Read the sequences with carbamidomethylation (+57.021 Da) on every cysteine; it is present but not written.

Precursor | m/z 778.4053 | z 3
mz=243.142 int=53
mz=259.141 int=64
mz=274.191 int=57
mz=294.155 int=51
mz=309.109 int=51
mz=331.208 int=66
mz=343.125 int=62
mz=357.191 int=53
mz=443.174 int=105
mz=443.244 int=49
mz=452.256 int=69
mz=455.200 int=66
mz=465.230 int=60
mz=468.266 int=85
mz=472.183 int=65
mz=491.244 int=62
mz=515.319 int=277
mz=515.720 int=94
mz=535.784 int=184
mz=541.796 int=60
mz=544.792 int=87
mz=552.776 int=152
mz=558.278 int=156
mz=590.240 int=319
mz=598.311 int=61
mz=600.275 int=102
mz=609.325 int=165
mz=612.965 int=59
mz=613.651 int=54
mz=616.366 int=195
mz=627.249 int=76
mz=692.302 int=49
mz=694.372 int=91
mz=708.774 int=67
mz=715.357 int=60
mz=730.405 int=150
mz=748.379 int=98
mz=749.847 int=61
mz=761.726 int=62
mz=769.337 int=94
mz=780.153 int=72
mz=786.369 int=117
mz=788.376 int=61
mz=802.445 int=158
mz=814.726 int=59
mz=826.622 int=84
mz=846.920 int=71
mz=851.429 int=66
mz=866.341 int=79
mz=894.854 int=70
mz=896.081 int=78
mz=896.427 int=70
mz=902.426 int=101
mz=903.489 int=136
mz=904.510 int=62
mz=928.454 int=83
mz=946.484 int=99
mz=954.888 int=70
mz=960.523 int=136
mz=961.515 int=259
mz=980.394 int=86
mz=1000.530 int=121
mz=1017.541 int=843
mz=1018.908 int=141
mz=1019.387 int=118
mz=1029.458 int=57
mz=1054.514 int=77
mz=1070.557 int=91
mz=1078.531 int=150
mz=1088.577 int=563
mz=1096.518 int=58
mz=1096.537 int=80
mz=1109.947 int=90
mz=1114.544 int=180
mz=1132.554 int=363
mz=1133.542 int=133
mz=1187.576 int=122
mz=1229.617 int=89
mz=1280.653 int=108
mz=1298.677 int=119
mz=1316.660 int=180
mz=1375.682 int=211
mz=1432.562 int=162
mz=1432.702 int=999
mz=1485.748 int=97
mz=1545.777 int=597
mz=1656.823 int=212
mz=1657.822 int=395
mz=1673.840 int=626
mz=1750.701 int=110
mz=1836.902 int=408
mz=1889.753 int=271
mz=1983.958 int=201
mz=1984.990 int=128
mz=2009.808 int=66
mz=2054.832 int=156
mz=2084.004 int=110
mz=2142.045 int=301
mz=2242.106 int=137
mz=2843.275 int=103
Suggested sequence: EAVK[Hex]NLEWIAGGTWTPSALK
Chance of being right: 35%
Other candidates: none
Observed mass: 2332.194 Da
Peak annotations: 515.319 y5; 616.366 y6 +T; 802.445 y7 +W; 903.489 y8 +T; 452.256 y8++; 960.523 y9 +G; 1017.541 y10 +G; 1088.577 y11 +A; 544.792 y11++; 694.372 y13++ +WI; 946.484 b7; 1132.554 b8 +W; 1316.660 b10 +IA; 443.244 y8-H2O++; 1070.557 y11-H2O; 535.784 y11-H2O++; 928.454 b7-H2O; 465.230 b7-NH3++; 1114.544 b8-H2O; 558.278 b8-NH3++; 1298.677 b10-H2O; 1984.990 b17-H2O

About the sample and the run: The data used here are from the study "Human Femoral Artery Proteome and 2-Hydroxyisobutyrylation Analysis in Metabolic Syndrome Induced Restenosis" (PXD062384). Material from Homo sapiens was analysed. The peptides come from proteins digested with trypsin. Measurements were performed with timsTOF Pro as the instrument. Charge deconvolution was applied to those fragments whose charge was readable.